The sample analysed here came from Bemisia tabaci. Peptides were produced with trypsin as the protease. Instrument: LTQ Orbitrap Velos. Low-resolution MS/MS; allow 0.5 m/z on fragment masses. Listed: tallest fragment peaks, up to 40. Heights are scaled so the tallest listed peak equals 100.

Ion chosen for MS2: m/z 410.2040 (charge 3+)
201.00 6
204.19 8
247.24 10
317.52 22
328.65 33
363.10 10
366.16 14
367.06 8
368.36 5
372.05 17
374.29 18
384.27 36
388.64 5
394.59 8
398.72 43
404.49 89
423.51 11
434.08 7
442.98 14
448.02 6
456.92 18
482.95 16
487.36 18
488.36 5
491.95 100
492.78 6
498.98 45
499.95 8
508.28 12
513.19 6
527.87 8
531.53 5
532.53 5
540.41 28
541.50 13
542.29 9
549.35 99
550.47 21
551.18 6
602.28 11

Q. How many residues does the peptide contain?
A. It has 11 residues.

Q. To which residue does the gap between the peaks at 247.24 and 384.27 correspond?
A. Taking the difference yields 137.03, in agreement with histidine (H), residue mass 137.06.

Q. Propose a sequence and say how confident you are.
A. MDHDKDGIIGK
Certainty: almost certain, 99%
Other contenders: none

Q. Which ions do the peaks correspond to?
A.
204.19,y(2)
247.24,b(2)
328.65,y(9)^3
366.16,b(3)-18 or y(7)^2
372.05,b(6)^2
384.27,b(3)
404.49,p-18^3
423.51,y(8)^2
456.92,b(8)^2
487.36,y(5)
488.36,y(5) 13C
491.95,y(9)^2
498.98,b(4)
499.95,b(4) 13C
513.19,b(9)^2
549.35,y(10)^2
602.28,y(6)